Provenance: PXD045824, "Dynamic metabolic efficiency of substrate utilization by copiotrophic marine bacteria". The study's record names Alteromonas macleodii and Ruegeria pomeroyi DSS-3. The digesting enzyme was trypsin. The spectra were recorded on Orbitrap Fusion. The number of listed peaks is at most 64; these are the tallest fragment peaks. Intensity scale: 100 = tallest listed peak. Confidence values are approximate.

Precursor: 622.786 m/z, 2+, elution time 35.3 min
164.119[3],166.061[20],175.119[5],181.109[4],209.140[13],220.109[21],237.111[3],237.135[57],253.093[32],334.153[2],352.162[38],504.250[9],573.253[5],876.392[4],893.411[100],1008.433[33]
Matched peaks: y1 at 175.119, a2 at 209.140, b2 at 237.135, HD internal at 253.093, b3-H2O at 334.153, b3 at 352.162, y4 at 504.250, y9++ at 573.253, y7-NH3 at 876.392, y7 at 893.411, y8 at 1008.433
Possible sequences:
* VHDPYENTNR 0.99
Modifications: none
Elemental formula: C52H77N17O19
Calculated monoisotopic mass: 1243.5582 Da
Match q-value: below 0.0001
Source protein: VacJ lipoprotein, putative (SPO3727, Q5LM37)
Location: 36-45
Order not shown by the fragments: P4-E6, N7-N9